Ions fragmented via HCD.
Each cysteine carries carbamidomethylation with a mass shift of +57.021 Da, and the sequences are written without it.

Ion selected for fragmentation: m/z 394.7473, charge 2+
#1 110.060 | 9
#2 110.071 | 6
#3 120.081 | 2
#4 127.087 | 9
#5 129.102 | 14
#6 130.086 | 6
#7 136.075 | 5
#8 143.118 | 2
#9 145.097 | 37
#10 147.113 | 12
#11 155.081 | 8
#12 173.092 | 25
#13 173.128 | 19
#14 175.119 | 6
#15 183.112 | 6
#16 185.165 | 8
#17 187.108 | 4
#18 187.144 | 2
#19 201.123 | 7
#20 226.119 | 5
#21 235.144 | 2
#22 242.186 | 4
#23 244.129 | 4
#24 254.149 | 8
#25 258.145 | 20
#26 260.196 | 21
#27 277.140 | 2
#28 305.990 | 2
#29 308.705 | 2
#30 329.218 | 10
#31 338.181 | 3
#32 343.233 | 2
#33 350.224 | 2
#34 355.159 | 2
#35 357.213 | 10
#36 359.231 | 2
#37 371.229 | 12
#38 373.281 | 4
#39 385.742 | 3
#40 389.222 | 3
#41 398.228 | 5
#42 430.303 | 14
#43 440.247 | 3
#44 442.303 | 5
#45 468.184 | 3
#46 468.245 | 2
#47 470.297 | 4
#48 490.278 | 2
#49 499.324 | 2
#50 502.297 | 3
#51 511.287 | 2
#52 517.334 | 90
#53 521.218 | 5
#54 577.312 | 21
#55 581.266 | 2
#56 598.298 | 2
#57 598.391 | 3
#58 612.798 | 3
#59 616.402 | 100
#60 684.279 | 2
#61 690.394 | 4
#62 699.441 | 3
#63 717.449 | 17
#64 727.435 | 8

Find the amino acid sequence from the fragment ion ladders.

With a charge of 2+, the precursor at m/z 394.7473 amounts to 787.480 Da as a neutral molecule.

In the y series, reading runs from the C-terminus and begins at water plus a proton (19.018):
y1 147.113: +128.095 = K
y2 260.196: +113.083 = L/I
y3 373.281: +113.085 = L/I
y4 430.303: +57.022 = G
y5 517.334: +87.031 = S
y6 616.402: +99.068 = V
y7 717.449: +101.047 = T
Subtract the last y ion from the whole peptide (MH+): 71.04 = A

The matching sequence is ATVSGLLK, which has a calculated mass of 787.480 Da. Caveat: nothing in these steps tells L from I.

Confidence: 0.99
Annotated peaks:
mz,ion
129.102,y1-H2O
130.086,y1-NH3
145.097,a2
147.113,y1
155.081,b2-H2O
173.092,b2
173.128,int TV-CO
183.112,int TV-H2O
187.108,int VS
201.123,int TV
226.119,int VSG-H2O
242.186,y2-H2O
244.129,int VSG
254.149,b3-H2O
258.145,int SGL
260.196,y2
308.705,y6^2
350.224,y7-H2O^2
357.213,int VSGL
359.231,y7^2
371.229,int SGLL
373.281,y3
385.742,precursor-H2O^2
430.303,y4
499.324,y5-H2O
511.287,b6-H2O
517.334,y5
598.391,y6-H2O
616.402,y6
699.441,y7-H2O
717.449,y7